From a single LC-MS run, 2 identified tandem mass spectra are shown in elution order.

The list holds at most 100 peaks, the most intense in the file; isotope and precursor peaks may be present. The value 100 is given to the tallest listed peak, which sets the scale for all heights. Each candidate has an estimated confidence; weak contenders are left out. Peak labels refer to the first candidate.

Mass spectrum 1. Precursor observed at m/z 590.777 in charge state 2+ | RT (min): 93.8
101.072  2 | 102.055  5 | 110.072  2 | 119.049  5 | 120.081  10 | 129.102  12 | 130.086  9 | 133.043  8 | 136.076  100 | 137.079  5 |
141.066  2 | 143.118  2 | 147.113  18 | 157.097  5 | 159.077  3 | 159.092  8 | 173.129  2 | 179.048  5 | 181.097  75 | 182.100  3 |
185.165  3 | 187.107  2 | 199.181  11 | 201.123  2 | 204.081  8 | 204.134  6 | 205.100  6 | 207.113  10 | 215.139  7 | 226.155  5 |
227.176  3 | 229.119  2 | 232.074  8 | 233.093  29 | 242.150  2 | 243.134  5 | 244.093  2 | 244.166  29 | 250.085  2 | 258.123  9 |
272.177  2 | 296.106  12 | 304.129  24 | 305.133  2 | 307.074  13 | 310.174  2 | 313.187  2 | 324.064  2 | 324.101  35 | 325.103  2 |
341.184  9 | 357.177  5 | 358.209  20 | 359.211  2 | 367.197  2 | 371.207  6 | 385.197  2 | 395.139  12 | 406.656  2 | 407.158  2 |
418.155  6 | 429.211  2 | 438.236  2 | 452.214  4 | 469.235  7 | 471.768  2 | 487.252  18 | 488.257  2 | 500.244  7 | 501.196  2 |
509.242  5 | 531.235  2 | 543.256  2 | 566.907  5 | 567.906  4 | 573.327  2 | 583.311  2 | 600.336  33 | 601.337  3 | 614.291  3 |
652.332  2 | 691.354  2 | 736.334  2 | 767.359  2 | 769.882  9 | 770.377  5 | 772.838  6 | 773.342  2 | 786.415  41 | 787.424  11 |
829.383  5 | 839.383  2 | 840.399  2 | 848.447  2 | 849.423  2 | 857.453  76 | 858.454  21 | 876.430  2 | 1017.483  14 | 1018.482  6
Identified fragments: 102.06 = imm E, 129.10 = y1-H2O+, 130.09 = y1-NH3+, 133.04 = imm C(cam), 136.08 = imm Y, 137.08 = imm Y M+1, 147.11 = y1+, 159.09 = imm W, 204.08 = C[Carbamidomethyl]A-CO internal, 215.14 = LE-CO internal, 226.16 = y2-H2O+, 232.07 = C[Carbamidomethyl]A internal, 243.13 = LE internal, 244.09 = EN internal, 244.17 = y2+, 258.12 = AW internal, 296.11 = a2+, 324.10 = b2+, 325.10 = b2+ M+1, 341.18 = y3-NH3+, 357.18 = LEN internal, 358.21 = y3+, 359.21 = y3+ M+1, 371.21 = AWL internal, 385.20 = y6-NH3++, 395.14 = b3+, 418.16 = C[Carbamidomethyl]AW internal, 429.21 = WLE internal, 487.25 = y4+, 488.26 = y4+ M+1, 500.24 = y8-H2O++, 509.24 = y8++, 531.24 = C[Carbamidomethyl]AWL internal, 543.26 = WLEN internal, 583.31 = y5-NH3+, 600.34 = y5+, 601.34 = y5+ M+1, 786.42 = y6+, 787.42 = y6+ M+1, 857.45 = y7+, 858.45 = y7+ M+1, 1017.48 = y8+, 1018.48 = y8+ M+1
Interpretation: YC[Carbamidomethyl]AWLENPK, 99%
Protein: 2-oxoglutarate dehydrogenase complex component E1 (OGDH, Q02218) | Residues: 62-70 | Species: Homo sapiens | Order taken from the database: none

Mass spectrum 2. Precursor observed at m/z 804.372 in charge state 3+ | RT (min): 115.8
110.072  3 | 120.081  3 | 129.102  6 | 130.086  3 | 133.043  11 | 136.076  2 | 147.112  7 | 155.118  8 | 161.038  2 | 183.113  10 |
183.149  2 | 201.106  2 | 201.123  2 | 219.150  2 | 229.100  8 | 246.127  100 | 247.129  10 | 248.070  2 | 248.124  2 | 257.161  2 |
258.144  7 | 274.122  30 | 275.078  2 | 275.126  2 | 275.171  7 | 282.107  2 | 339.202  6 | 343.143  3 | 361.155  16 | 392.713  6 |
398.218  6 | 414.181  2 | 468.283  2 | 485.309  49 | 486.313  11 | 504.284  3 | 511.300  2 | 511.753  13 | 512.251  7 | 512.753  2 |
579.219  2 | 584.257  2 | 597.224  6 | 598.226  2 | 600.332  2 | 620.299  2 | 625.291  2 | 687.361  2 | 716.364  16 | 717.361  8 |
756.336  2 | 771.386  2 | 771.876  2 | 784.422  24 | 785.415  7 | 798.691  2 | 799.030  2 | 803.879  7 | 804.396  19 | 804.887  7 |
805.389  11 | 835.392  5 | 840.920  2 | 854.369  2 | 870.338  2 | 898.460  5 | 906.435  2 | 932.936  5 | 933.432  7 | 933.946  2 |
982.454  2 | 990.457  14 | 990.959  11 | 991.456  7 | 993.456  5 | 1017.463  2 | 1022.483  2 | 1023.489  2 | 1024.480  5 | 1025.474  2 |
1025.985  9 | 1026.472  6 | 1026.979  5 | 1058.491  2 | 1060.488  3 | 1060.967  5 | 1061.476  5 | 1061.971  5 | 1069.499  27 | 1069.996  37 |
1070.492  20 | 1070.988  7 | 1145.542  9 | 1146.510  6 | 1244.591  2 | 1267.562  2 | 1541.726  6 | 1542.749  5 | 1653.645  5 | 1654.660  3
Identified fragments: 110.07 = imm H, 129.10 = y1-H2O+, 130.09 = y1-NH3+, 133.04 = a1+, 147.11 = y1+, 183.11 = LS-H2O internal, 201.12 = LS internal, 246.13 = a2+, 247.13 = a2+ M+1, 248.07 = SC[Carbamidomethyl] internal, 257.16 = y2-H2O+, 258.14 = y2-NH3+, 274.12 = b2+, 275.08 = C[Carbamidomethyl]N internal, 275.13 = b2+ M+1, 275.17 = y2+, 339.20 = PLQ internal, 343.14 = b3-H2O+, 361.16 = b3+, 392.71 = y7++, 414.18 = b4-H2O+, 468.28 = y4-NH3+, 485.31 = y4+, 486.31 = y4+ M+1, 584.26 = b11++, 600.33 = y5+, 687.36 = y6+, 771.39 = y14++, 784.42 = y7+, 798.69 = parent-NH3+++, 799.03 = parent-NH3+++ M+1, 854.37 = b16-NH3++, 870.34 = b8+, 898.46 = y8+, 932.94 = y17++, 933.43 = y17++ M+1, 990.46 = y18++, 990.96 = y18++ M+1, 991.46 = y18++ M+2, 1017.46 = y19-NH3++, 1025.99 = y19++, 1058.49 = y9+, 1060.49 = y20-H2O++, 1060.97 = y20-NH3++, 1061.48 = y20-NH3++ M+1, 1061.97 = y20-NH3++ M+2, 1069.50 = y20++, 1070.00 = y20++ M+1, 1070.49 = y20++ M+2, 1070.99 = y20++ M+3, 1145.54 = y10+, 1244.59 = y11+
Interpretation: C[Carbamidomethyl]LSAN[Deamidated]GEHPSLVSC[Carbamidomethyl]NPSDPLQK, 99%
Protein: Polypeptide N-acetylgalactosaminyltransferase 3 (GALNT3, Q14435) | Residues: 605-626 | Species: Homo sapiens | Order taken from the database: C1-L2, G6-H8, P9-L11, P19-L20

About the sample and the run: Sample organism: Homo sapiens. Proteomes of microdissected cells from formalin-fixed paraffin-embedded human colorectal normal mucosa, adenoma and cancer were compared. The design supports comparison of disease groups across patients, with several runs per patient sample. Experimental condition: material: colorectal tissue, microdissected cells (FFPE); clinical group: adenoma. The technique used to fragment the peptides was HCD.